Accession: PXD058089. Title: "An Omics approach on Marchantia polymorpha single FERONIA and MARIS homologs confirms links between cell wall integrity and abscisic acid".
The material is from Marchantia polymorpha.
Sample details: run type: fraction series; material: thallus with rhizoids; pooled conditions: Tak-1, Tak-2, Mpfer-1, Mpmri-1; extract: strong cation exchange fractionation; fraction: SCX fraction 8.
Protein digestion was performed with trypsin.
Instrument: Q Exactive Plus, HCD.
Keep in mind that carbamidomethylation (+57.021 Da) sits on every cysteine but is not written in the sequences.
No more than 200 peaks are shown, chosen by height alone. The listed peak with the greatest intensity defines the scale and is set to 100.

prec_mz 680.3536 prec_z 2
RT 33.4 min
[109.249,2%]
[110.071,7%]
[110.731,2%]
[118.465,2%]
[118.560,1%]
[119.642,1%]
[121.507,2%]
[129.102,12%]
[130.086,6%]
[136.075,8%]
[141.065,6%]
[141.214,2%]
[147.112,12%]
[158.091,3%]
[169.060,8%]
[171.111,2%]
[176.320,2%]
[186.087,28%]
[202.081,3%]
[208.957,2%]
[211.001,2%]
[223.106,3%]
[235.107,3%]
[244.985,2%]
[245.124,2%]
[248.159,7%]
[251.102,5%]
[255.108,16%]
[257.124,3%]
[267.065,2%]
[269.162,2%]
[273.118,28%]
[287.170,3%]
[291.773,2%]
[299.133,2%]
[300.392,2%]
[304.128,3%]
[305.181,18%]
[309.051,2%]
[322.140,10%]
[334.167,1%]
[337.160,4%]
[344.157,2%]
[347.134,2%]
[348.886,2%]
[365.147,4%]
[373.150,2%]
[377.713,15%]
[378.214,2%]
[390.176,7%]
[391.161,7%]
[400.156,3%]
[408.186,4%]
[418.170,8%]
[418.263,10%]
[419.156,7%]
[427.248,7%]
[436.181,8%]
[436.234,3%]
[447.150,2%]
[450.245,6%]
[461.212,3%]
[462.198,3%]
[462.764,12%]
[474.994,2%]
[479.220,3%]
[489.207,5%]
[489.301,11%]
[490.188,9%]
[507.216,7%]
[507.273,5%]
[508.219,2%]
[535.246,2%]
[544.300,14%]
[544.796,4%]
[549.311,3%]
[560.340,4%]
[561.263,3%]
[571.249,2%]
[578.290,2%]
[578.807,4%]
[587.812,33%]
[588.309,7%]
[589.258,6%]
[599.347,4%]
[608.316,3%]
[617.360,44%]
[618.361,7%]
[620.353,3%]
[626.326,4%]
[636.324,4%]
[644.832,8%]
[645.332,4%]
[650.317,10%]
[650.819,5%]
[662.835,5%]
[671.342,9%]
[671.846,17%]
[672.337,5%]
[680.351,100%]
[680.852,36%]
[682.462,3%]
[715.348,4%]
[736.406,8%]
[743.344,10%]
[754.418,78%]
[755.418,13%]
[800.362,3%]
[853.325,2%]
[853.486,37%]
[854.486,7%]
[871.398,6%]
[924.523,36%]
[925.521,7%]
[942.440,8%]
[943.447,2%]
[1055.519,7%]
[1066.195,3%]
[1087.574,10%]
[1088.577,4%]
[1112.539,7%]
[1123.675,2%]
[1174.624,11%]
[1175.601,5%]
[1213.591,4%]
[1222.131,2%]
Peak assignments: 147.112 is y1; 248.159 is y2; 305.181 is y3; 418.263 is y4; 489.301 is y5; 560.340 is y6; 617.360 is y7; 754.418 is y8; 377.713 is y8^2; 853.486 is y9; 427.248 is y9^2; 924.523 is y10; 462.764 is y10^2; 1087.574 is y11; 544.300 is y11^2; 1174.624 is y12; 587.812 is y12^2; 644.832 is y13^2; 186.087 is b2; 273.118 is b3; 436.181 is b4; 507.216 is b5; 743.344 is b7; 800.362 is b8; 871.398 is b9; 942.440 is b10; 1055.519 is b11; 1112.539 is b12; 1213.591 is b13; 129.102 is y1-18; 130.086 is y1-17; 287.170 is y3-18; 599.347 is y7-18; 736.406 is y8-18; 578.807 is y12-18^2; 636.324 is y13-17^2; 169.060 is b2-17; 255.108 is b3-18; 418.170 is b4-18; 419.156 is b4-17; 489.207 is b5-18; 490.188 is b5-17; 589.258 is b6-17; 158.091 is a2; 245.124 is a3; 408.186 is a4; 479.220 is a5; 715.348 is a7; 671.342 is parent-18^2; 671.846 is parent-17^2; 680.351 is parent^2; 171.111 is AV internal; 202.081 is NS internal; 223.106 is SY-28 internal; 235.107 is YA internal; 251.102 is SY internal; 304.128 is SYA-18 internal; 322.140 is SYA internal; 337.160 is HGAA internal; 110.071 is H immonium; 136.075 is Y immonium; 378.214 is y8^2 isotope; 508.219 is b5 isotope; 544.796 is y11^2 isotope; 588.309 is y12^2 isotope; 618.361 is y7 isotope; 645.332 is y13^2 isotope; 680.852 is parent^2 isotope; 755.418 is y8 isotope; 854.486 is y9 isotope; 925.521 is y10 isotope; 943.447 is b10 isotope; 1088.577 is y11 isotope
First choice: ANSYAVHGAALGTK (secure, 99%)
Modified residues: none
Monoisotopic mass: 1358.6943 Da
Matched intensity: 85%
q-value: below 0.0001
Protein: transketolase (AXG93_3340s1130, A0A176VV86)
Protein positions: 470-483
Species: Marchantia polymorpha
Precursor neutral mass: 1358.693 Da
Order taken from the database: none